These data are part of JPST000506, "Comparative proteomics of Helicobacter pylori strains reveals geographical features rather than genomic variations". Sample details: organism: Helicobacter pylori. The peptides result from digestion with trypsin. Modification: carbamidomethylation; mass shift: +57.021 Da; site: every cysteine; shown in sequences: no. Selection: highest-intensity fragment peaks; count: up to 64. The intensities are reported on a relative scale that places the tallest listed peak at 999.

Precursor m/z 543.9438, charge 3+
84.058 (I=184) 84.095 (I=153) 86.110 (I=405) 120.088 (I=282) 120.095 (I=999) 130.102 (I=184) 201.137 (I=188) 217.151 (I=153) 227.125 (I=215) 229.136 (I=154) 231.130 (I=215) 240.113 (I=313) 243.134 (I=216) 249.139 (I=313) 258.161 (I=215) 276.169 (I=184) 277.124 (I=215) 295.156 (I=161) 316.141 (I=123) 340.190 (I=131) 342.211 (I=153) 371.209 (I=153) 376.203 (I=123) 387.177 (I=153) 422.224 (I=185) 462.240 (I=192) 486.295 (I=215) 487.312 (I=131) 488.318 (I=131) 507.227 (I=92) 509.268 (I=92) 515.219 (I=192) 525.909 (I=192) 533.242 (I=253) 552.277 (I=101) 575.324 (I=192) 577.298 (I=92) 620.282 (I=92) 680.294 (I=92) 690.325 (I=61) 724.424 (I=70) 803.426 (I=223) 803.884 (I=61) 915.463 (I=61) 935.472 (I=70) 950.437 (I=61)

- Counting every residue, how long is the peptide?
  The peptide is 12 residues long.

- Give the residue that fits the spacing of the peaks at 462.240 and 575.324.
  Peak-to-peak difference 113.084; matches leucine or isoleucine (L/I), residue mass 113.084.

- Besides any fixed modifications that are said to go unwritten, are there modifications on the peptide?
  No, nothing to report.

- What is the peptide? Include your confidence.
  FEQQFFIDLWEK
Match confidence: 99%

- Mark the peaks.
  b2+ (277.124), b3-H2O+ (387.177), y3+ (462.240), b4-H2O+ (515.219), b4+ (533.242), y4+ (575.324), b5+ (680.294), y5+ (690.325), y6+ (803.426)

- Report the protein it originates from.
  Leucine--tRNA ligase (leuS, Q9ZJ63, Helicobacter pylori), residues 131 to 142.

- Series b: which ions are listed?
  b2, b4 and b5.

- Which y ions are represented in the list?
  y3, y4, y5 and y6.

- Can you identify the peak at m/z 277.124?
  m/z 277.124 is assigned as b2+, that is, the first 2 residues (FE), charge 1+.